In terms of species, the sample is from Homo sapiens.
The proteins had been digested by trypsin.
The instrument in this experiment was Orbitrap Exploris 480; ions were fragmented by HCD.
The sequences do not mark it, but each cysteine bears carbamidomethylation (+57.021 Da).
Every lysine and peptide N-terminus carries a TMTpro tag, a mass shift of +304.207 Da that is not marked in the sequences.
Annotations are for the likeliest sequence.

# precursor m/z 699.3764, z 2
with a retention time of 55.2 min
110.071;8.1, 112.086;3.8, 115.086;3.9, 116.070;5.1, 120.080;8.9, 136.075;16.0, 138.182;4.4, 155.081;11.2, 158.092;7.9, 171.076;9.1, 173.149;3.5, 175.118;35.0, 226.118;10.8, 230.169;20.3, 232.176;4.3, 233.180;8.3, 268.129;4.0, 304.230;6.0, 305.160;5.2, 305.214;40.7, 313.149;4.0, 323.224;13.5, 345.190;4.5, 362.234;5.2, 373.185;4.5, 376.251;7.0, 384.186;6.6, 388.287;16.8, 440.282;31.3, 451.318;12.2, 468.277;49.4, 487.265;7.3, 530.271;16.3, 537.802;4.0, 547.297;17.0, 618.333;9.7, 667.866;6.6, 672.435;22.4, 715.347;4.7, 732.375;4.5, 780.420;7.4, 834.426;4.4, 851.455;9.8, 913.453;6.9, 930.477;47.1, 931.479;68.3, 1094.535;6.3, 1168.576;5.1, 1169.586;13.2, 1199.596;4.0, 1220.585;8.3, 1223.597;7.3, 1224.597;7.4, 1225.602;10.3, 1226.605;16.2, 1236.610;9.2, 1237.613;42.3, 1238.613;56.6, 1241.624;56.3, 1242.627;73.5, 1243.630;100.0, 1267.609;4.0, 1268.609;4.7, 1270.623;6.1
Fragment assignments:
931.479 → b6-NH3+
468.277 → b1+
930.477 → y9+
305.214 → tag ion
175.118 → y1+
440.282 → a1+
547.297 → y5+
530.271 → y5-NH3+
136.075 → immonium Y
226.118 → internal APG
851.455 → b5+
618.333 → y6+
120.080 → immonium F
158.092 → y1-NH3+
780.420 → b4+
913.453 → y9-NH3+
384.186 → internal PTNA
305.160 → y2-NH3+
715.347 → y7-NH3+
732.375 → y7+
373.185 → internal PGAF
834.426 → b5-NH3+
313.149 → internal PTN
112.086 → immonium R-NH3
Proposed sequence: YPTNAPGAFR (confidence 99%)
Modifications: only the fixed ones | Elemental formula: C58[13C]7H97N15[15N]2O17 | Theoretical neutral mass: 1396.7424 Da | Share of listed intensity explained: 40% | Taxon: Homo sapiens | Neutral mass: 1396.738 Da | Residues the ladder does not order: P2-T3, P6-F9